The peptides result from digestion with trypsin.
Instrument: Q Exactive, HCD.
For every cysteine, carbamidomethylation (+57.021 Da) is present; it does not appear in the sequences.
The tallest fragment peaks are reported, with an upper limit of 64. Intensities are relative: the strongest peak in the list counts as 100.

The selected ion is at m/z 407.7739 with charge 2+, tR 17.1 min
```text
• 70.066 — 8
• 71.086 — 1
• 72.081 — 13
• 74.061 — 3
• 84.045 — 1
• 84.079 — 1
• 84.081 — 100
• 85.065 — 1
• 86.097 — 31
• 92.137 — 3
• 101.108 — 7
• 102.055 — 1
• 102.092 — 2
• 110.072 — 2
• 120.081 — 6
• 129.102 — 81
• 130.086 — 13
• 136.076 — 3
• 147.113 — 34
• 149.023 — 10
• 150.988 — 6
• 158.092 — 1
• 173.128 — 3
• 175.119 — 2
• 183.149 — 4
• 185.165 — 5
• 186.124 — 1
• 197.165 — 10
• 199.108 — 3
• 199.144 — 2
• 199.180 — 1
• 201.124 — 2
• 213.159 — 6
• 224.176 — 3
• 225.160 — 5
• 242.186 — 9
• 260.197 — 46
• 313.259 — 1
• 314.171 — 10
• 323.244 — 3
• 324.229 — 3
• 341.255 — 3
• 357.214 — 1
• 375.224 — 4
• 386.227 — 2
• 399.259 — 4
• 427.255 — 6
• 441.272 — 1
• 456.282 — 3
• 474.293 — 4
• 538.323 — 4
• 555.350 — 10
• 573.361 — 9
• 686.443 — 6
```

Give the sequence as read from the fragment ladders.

With m/z 407.7739 and charge 2+, the precursor has a neutral mass of 813.533 Da.

y series from the C-terminal end, starting value H2O + H+ (19.018):
y1 147.113: +128.095 = K
y2 260.197: +113.084 = L/I
y3 375.224: +115.027 = D
y4 474.293: +99.069 = V
y5 573.361: +99.068 = V
y6 686.443: +113.082 = L/I
Step from the final y ion to the whole peptide (MH+): 128.10 = K

Stepping through the b ions from the N-terminus, beginning from a proton (1.007):
b2 242.186: +241.179 = a gap consistent with K + L/I
b3 341.255: +99.069 = V
b5 555.350: +214.095 = a gap consistent with D + V
Spacing between the final b ion and MH+ minus water: 241.18 = a gap consistent with K + L/I

The match is the peptide KLVVDIK. Its calculated mass is 813.532 Da. The masses do not tell L from I, so that choice is not read from the ladders.

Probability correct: 99%
Fragment assignments: 147.113 = y1+ +K; 260.197 = y2+ +I; 375.224 = y3+ +D; 474.293 = y4+ +V; 573.361 = y5+ +V; 686.443 = y6+ +L; 242.186 = b2+ +KL; 341.255 = b3+ +V; 555.350 = b5+ +VD; 129.102 = y1-H2O+; 130.086 = y1-NH3+; 357.214 = y3-H2O+; 456.282 = y4-H2O+; 224.176 = b2-H2O+; 225.160 = b2-NH3+; 323.244 = b3-H2O+; 324.229 = b3-NH3+; 538.323 = b5-NH3+; 101.108 = a1+; 313.259 = a3+; 399.259 = precursor-NH3++; 185.165 = int LV-CO; 199.144 = int VV; 213.159 = int LV; 314.171 = int VVD; 427.255 = int LVVD; 72.081 = imm. V; 84.081 = imm. K-NH3; 86.097 = imm. L/I